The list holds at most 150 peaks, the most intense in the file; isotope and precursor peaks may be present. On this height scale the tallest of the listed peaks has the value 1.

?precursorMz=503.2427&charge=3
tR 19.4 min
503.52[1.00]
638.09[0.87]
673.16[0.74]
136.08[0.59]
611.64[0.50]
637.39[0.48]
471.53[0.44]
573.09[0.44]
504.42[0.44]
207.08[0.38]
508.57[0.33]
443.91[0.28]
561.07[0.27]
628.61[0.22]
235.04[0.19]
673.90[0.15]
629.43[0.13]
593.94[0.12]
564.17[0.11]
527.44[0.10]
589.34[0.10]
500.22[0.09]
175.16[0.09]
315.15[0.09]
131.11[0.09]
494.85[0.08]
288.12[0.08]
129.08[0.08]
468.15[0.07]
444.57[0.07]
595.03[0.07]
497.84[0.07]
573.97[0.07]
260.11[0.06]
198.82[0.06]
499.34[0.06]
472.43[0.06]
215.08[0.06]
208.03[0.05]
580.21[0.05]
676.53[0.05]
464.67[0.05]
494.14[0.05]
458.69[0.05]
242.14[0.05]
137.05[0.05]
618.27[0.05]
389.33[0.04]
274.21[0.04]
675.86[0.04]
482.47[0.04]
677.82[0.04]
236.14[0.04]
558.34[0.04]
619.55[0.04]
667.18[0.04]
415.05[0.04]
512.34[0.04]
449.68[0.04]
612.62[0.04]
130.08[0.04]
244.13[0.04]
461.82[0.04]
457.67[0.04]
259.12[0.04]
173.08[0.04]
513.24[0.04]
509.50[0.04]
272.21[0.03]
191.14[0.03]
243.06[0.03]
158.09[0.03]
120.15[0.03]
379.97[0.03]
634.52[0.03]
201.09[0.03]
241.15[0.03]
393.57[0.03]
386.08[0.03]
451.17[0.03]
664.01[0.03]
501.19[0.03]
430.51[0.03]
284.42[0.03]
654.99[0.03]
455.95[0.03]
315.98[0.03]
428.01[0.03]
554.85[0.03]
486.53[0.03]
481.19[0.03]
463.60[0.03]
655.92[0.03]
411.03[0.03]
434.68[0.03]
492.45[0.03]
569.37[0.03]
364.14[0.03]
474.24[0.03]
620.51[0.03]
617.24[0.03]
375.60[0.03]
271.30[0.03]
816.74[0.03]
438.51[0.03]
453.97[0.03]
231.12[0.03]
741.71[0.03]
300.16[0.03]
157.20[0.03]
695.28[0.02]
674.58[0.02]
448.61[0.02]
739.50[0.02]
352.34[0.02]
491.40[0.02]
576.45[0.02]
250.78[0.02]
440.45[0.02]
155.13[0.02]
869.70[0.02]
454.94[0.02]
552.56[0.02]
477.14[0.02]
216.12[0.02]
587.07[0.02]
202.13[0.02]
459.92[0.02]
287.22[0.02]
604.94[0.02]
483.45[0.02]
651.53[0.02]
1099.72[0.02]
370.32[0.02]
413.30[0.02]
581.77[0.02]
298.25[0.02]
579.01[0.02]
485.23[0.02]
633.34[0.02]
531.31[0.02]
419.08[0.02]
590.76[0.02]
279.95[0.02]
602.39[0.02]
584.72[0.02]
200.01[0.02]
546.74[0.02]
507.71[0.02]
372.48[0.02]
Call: YAEEEGAEAQRVR (very strong)
Precursor mass error: -0.0 ppm
Bonds covered: 9 of 12
Observed mass: 1506.706 Da
Ion assignments:
mz,ion
136.08,Imm-Y
175.16,y1
207.08,a2
235.04,b2
274.21,y2
315.15,y5^2+
364.14,b3
443.91,y8^2+
508.57,y9^2+
558.34,y4
564.17,y10-H2O^2+ or y10-NH3^2+
573.09,y10^2+
628.61,y11-H2O^2+
637.39,y11^2+
673.16,y12^2+

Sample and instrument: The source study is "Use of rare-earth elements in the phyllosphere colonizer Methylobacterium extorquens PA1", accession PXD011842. Sample: Methylorubrum extorquens PA1. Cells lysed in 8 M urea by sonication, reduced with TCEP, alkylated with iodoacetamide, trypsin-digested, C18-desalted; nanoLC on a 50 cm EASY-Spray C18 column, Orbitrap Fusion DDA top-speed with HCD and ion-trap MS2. Sample details: strain: PA1; material: bacterial cells. The sample was digested using trypsin. For these measurements the instrument was Orbitrap Fusion and fragmentation was done by HCD. The fragment scans are low resolution (about ±0.5 m/z).